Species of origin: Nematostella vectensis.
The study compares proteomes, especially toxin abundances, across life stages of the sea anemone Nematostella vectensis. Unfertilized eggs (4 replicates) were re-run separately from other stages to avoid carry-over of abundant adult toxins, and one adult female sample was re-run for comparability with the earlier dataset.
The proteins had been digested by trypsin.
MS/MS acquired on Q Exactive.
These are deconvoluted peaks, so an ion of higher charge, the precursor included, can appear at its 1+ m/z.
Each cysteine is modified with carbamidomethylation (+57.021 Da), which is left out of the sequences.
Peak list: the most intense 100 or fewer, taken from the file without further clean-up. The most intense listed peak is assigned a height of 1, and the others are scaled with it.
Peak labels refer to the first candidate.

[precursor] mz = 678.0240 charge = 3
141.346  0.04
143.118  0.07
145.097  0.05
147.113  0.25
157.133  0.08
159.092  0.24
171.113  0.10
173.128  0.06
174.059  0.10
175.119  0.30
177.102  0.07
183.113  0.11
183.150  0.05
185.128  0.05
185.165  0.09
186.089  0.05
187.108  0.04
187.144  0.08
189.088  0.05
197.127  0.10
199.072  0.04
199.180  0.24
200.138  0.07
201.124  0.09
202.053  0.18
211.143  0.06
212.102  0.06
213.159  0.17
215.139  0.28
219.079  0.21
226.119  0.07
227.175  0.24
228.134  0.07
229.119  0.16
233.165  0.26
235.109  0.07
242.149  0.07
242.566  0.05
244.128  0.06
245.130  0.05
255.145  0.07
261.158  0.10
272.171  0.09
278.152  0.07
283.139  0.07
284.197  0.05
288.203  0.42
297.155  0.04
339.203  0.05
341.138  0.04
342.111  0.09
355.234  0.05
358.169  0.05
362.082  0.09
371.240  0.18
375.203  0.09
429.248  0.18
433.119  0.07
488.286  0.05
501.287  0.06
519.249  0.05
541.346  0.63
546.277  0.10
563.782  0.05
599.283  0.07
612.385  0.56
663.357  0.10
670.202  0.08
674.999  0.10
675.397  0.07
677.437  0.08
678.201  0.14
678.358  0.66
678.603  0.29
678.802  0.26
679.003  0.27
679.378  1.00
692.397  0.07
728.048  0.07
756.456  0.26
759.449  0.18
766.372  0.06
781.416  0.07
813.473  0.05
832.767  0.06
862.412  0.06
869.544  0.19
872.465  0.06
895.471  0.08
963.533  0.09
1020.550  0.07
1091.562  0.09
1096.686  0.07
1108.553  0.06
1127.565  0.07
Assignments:
| m/z | ion |
|---|---|
| 175.12 | y1 +R |
| 272.17 | y2 +P |
| 371.24 | y3 +V |
| 541.35 | y5 +GL |
| 612.39 | y6 +A |
| 759.45 | y7 +F |
| 963.53 | y9 +GF |
| 692.40 | y13++ |
| 895.47 | y16++ +YNE |
| 563.78 | b10++ |
| 255.15 | y2-NH3 |
| 215.14 | a2 |
| 242.15 | int. AGL |
| 284.20 | int. GIL |
Peptide: EIYNEHGILGFFAGLVPR
Assignment confidence: very strong, 99%
Calculated monoisotopic mass: 2031.0578 Da | Precursor error: -3.7 ppm | Matched intensity: 22% | Cleavages seen: 10 of 17 | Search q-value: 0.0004 | Observed mass: 2031.050 Da